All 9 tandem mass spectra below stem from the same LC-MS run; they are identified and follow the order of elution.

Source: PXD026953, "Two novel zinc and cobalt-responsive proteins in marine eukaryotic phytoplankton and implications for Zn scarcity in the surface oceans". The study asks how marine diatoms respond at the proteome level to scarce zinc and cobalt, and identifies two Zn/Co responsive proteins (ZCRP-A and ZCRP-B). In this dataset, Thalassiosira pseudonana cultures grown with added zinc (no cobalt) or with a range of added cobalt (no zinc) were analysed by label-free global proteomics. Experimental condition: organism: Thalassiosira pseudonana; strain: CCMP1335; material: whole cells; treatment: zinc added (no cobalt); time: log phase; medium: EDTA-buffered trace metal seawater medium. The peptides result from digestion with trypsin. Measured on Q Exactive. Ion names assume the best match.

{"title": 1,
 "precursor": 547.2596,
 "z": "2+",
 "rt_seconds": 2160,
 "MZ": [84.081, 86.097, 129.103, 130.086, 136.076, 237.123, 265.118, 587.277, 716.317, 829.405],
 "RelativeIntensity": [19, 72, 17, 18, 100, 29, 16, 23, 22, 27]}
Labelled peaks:
immonium K-NH3: 84.08
immonium L/I: 86.10
y1-H2O: 129.10
y1-NH3: 130.09
immonium Y: 136.08
a2: 237.12
b2: 265.12
y5: 587.28
y6: 716.32
y7: 829.41
Peptide call: YTLEHSESK [probable]

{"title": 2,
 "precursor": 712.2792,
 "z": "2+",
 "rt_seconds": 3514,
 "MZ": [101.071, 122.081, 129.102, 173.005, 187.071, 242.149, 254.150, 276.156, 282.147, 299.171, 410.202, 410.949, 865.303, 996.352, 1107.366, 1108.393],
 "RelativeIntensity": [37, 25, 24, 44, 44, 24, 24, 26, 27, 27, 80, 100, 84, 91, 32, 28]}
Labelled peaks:
immonium Q: 101.07
y1-H2O: 129.10
b2: 187.07
internal-LQ: 242.15
y2: 276.16
b3-H2O: 282.15
internal-GLQ: 299.17
b4-H2O: 410.20
y7: 865.30
y8: 996.35
y9-NH3: 1107.37
Peptide call: EGLQMDEDDDEK [probable]

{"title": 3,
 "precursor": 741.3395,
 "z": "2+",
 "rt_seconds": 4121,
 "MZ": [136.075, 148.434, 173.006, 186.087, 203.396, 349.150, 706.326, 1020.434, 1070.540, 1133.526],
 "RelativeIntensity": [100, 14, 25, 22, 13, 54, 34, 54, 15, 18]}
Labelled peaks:
immonium Y: 136.08
b2: 186.09
b3: 349.15
y6: 706.33
y9: 1020.43
y10: 1133.53
Peptide call: NAYLAENPEM(+15.99)ASR [probable]

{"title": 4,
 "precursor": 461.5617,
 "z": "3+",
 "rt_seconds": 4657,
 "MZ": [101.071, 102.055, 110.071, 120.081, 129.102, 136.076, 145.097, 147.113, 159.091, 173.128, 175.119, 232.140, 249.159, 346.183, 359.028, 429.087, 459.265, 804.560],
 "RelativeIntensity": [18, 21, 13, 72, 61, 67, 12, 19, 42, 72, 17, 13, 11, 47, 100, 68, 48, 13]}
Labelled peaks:
immonium E: 102.06
immonium Y: 136.08
y1: 175.12
y2: 232.14
y3: 346.18
y4: 459.27
Peptide call: KYEM(+15.99)NELLNGR [probable]

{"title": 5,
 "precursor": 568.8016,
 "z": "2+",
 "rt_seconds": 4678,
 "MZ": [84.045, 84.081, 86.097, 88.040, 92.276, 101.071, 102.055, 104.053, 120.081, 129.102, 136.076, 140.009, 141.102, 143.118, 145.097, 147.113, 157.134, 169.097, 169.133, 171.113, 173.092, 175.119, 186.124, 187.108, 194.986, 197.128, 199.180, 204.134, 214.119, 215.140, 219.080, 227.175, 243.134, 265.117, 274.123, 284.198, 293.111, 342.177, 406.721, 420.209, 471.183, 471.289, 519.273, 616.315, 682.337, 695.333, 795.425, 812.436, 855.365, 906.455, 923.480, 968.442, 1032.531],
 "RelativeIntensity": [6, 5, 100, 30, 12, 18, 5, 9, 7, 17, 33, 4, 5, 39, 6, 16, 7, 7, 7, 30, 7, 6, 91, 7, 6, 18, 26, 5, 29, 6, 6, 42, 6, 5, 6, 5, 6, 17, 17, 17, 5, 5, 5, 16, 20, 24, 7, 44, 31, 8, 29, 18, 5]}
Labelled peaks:
immonium E-H2O: 84.05
immonium K-NH3: 84.08
immonium L/I: 86.10
immonium Q: 101.07
immonium E: 102.06
y1-H2O: 129.10
immonium Y: 136.08
y1: 147.11
a2: 186.12
b2: 214.12
b3: 342.18
y4: 420.21
y5: 519.27
y6: 682.34
y7: 795.43
y8-NH3: 906.46
y8: 923.48
Peptide call: NVQIYVGSEK [confident]

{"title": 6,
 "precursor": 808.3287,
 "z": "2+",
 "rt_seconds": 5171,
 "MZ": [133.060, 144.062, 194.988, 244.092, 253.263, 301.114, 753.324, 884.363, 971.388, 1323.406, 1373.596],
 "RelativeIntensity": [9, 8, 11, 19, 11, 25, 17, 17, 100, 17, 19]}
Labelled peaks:
b2: 244.09
b3: 301.11
y7: 753.32
y8: 884.36
y9: 971.39
Peptide call: DQGMNVSMMGDSTSR [probable]

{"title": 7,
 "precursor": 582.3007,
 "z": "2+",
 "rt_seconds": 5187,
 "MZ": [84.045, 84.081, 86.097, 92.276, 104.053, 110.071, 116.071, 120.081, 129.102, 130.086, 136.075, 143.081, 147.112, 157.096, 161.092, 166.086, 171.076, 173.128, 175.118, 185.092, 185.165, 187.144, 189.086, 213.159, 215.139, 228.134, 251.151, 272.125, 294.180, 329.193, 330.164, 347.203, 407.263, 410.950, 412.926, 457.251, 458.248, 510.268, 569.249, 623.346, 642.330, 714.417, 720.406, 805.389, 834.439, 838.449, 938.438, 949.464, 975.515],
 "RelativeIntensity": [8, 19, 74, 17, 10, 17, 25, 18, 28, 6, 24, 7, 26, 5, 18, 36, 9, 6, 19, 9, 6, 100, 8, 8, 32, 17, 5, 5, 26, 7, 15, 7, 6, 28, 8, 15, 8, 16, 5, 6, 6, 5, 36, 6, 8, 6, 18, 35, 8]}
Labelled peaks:
immonium L/I: 86.10
immonium Y: 136.08
y1: 175.12
a2: 187.14
b2: 215.14
y3-H2O: 329.19
b3: 330.16
y3: 347.20
y4: 510.27
y5: 623.35
y6: 720.41
y7: 834.44
y8: 949.46
Peptide call: TLDNPIYATR [probable]

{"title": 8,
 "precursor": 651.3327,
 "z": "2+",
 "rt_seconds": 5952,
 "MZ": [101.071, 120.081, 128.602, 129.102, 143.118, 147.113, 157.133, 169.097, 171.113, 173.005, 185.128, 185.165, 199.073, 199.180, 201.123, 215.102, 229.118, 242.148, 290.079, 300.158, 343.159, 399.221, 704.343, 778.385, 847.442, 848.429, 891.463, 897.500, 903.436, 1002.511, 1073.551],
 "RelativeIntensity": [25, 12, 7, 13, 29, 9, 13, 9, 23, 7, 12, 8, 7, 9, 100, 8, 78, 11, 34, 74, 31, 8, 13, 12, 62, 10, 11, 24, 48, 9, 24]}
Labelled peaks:
immonium Q: 101.07
y1-H2O: 129.10
internal-AV-CO: 143.12
y1: 147.11
internal-IA-CO: 157.13
internal-AV: 171.11
internal-IA: 185.13
a2: 201.12
internal-DV: 215.10
b2: 229.12
internal-AVA: 242.15
b3: 300.16
internal-QDV: 343.16
b4: 399.22
y6: 704.34
y8: 903.44
y9: 1002.51
y10: 1073.55
Peptide call: DIAVAQDVDLDK [probable]

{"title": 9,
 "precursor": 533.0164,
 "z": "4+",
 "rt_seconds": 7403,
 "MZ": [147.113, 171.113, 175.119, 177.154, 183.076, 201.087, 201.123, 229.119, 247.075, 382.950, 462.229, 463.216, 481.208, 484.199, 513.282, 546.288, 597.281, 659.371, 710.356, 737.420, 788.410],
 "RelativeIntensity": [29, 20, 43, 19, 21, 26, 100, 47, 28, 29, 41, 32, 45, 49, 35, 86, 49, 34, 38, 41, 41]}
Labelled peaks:
y1: 147.11
y5: 462.23
b5: 484.20
b6: 597.28
b7: 710.36
Peptide call: HGM(+15.99)AALLQEKPFNDVNGSGK [probable]